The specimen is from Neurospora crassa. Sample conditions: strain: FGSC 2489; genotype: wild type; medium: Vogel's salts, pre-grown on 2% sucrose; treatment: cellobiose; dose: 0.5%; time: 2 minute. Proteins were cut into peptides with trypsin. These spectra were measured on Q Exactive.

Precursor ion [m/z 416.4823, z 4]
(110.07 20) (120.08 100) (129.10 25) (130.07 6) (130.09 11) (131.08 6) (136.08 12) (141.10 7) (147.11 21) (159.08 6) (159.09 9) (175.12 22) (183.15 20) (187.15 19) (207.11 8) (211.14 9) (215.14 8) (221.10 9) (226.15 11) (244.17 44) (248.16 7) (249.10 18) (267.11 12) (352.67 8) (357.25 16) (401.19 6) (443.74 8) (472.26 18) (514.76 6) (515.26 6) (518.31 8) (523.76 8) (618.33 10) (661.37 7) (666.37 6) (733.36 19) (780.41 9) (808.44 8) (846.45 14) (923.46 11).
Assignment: EHNGQRPINFLLPK
Match confidence: fairly high, 90%
Formula: C75H119N23O20; Error: -0.0 ppm; Explained intensity: 62%; Backbone bonds with an ion: 5 of 13; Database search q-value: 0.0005; From protein: Importin beta-2 subunit (NCU03690, Q1K804); Location: 178-191; Species: Neurospora crassa
Ions assigned: 147.11 is y1, 244.17 is y2, 357.25 is y3, 267.11 is b2, 523.76 is b9(2+), 129.10 is y1-H2O, 130.09 is y1-NH3, 226.15 is y2-H2O, 249.10 is b2-H2O, 352.67 is b6-H2O(2+), 401.19 is b7-H2O(2+), 514.76 is b9-H2O(2+), 183.15 is int PI-CO, 211.14 is int PI, 472.26 is int PINF, 110.07 is immonium H, 120.08 is immonium F, 515.26 is b9-H2O(2+) iso1